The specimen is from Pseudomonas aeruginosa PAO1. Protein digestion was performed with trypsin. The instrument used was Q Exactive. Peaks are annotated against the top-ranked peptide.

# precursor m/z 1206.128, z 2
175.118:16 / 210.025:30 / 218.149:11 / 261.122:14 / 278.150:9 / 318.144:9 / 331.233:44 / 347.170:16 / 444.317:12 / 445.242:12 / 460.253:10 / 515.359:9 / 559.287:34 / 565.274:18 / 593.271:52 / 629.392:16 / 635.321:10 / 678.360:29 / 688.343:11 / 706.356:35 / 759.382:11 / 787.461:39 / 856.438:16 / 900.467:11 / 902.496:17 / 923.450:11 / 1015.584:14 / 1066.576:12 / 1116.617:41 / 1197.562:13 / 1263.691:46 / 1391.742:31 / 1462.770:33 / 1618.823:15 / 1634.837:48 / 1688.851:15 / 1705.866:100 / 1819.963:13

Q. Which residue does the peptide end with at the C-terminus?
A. Lysine (K).

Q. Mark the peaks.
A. 218.15 is y2 +AK, 331.23 is y3 +L, 444.32 is y4 +I, 515.36 is y5 +A, 629.39 is y6 +N, 787.46 is y8 +SA, 902.50 is y9 +D, 1015.58 is y10 +L, 1116.62 is y11 +T, 1263.69 is y12 +F, 1391.74 is y13 +Q, 1634.84 is y15 +NE, 1705.87 is y16 +A, 593.27 is b6, 706.36 is b7 +I, 1688.85 is y16-NH3, 688.34 is b7-H2O, 759.38 is b8-H2O, 565.27 is a6, 678.36 is a7, 261.12 is PY internal, 318.14 is GPY internal, 445.24 is PYIA internal, 559.29 is PYIAN internal

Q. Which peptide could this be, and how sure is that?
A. AFGGPYIANEQFTLDSANAILAK [90%]

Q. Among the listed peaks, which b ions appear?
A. b6 and b7.

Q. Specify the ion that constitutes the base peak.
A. m/z 1705.866 = y16; the last 16 residues (ANEQFTLDSANAILAK), charge 1+.